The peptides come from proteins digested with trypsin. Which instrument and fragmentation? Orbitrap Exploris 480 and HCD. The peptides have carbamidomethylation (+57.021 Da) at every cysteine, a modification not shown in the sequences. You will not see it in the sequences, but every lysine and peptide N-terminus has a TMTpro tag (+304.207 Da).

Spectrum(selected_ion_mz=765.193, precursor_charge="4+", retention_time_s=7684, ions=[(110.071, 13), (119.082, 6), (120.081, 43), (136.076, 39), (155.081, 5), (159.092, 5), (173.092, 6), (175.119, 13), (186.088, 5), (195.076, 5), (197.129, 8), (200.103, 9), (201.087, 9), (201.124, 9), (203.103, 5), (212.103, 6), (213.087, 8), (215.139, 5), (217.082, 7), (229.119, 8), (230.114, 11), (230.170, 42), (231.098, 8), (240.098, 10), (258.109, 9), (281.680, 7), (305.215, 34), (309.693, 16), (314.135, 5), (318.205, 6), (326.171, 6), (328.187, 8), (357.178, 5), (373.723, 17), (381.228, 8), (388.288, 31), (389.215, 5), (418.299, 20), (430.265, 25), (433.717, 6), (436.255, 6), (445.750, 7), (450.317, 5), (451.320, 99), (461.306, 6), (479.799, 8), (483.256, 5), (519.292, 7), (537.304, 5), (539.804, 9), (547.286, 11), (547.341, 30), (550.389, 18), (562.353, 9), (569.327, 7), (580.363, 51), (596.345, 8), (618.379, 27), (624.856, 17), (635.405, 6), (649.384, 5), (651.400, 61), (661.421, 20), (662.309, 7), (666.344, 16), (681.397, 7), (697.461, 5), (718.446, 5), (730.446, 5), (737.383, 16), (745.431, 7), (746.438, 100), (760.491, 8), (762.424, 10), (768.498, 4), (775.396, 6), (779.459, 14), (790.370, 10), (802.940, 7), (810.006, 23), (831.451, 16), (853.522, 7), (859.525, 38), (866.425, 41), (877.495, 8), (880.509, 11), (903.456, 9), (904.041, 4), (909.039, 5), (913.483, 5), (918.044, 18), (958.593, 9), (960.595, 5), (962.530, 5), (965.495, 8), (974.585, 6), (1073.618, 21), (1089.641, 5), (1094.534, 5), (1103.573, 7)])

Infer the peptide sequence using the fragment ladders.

Since the precursor at m/z 765.193 has charge 4+, its neutral mass is 3056.743 Da.

y ions: C-terminus first, starting mass water plus a proton (19.018):
y1 451.320: +432.302 = K(+304.21)
y2 580.363: +129.043 = E
y3 651.400: +71.037 = A
y4 779.459: +128.059 = Q
y5 880.509: +101.050 = T
From the last y ion to the whole peptide (MH+): 2177.24 = a gap of unknown composition

b-ion series, N-terminus onward, starting at 1.007 (a proton):
b1 418.299: +417.292 = L/I with the terminal +304.21
b2 547.341: +129.042 = E
b3 618.379: +71.038 = A
b4 746.438: +128.059 = Q
b5 859.525: +113.087 = L/I
b6 958.593: +99.068 = V
b7 1073.618: +115.025 = D

b 1073.618 plus y 880.509 differs from the neutral mass plus two protons by 1104.63 = a gap of unknown composition

Sequence with mass gaps: LEAQLVD[1104.63]TQAEK. L = Leu or Ile.

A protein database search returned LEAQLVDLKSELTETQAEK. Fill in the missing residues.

LK(+304.21)SELTE accounts for the 1104.63 gap (calc. 1104.635).
The whole peptide comes to 3056.743 Da, against 3056.743 measured.

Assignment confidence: confident
Assignments: 173.092 [int EA-CO]; 197.129 [int LT-H2O]; 200.103 [int AQ]; 201.087 [int EA]; 201.124 [int DL-CO]; 203.103 [int TE-CO]; 212.103 [int TQ-H2O]; 213.087 [int TE-H2O]; 215.139 [int LT]; 217.082 [int SE]; 229.119 [int DL]; 230.114 [int TQ]; 231.098 [int TE]; 281.680 [y2-H2O²⁺]; 305.215 [tag ion]; 328.187 [int LVD]; 381.228 [y4-H2O²⁺]; 418.299 [b1]; 451.320 [y1]; 547.286 [y7-NH3²⁺]; 547.341 [b2]; 562.353 [y2-H2O]; 580.363 [y2]; 618.379 [b3]; 649.384 [int KSE]; 651.400 [y3]; 661.421 [int DLK]; 718.446 [a4]; 746.438 [b4]; 760.491 [int VDLK]; 779.459 [y4]; 810.006 [b9²⁺]; 853.522 [b10²⁺]; 859.525 [b5]; 880.509 [y5]; 909.039 [b11-H2O²⁺]; 918.044 [b11²⁺]; 958.593 [b6]; 974.585 [b12²⁺]; 1073.618 [b7]